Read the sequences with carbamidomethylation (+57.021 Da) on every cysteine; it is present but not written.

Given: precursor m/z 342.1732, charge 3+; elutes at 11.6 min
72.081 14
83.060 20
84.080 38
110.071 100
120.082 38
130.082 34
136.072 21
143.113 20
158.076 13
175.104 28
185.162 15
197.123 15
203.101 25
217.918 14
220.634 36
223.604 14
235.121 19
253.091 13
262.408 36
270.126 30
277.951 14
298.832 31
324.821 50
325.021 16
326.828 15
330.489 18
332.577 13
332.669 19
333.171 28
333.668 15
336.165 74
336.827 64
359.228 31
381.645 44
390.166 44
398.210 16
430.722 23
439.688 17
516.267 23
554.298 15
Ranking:
- (fo)-HSFANHGVK: 0.35
- HS(fo)FANHGVK: 0.30
- none of these: 0.35
The site of the modification is ambiguous.
Fragment ions under the best match:
72.081 14 V immonium
83.060 20 ?
84.080 38 K-NH3 immonium
110.071 100 H immonium
120.082 38 F immonium
130.082 34 ?
136.072 21 ?
143.113 20 ?
158.076 13 ?
175.104 28 ?
185.162 15 ?
197.123 15 ?
203.101 25 ?
217.918 14 ?
220.634 36 y4++
223.604 14 ?
235.121 19 ?
253.091 13 b2
262.408 36 ?
270.126 30 ?
277.951 14 ?
298.832 31 ?
324.821 50 ?
325.021 16 ?
326.828 15 ?
330.489 18 ?
332.577 13 ?
332.669 19 ?
333.171 28 ?
333.668 15 ?
336.165 74 precursor-H2O+++
336.827 64 ?
359.228 31 ?
381.645 44 b7-NH3++
390.166 44 b7++
398.210 16 ?
430.722 23 ?
439.688 17 ?
516.267 23 ?
554.298 15 y5

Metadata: Derived from Morus alba. Sample conditions: material: suspension culture cells; extract: total protein, phenol extraction, tryptic digest. For digestion, trypsin was used. Acquisition: CID on 6550 iFunnel Q-TOF LC/MS.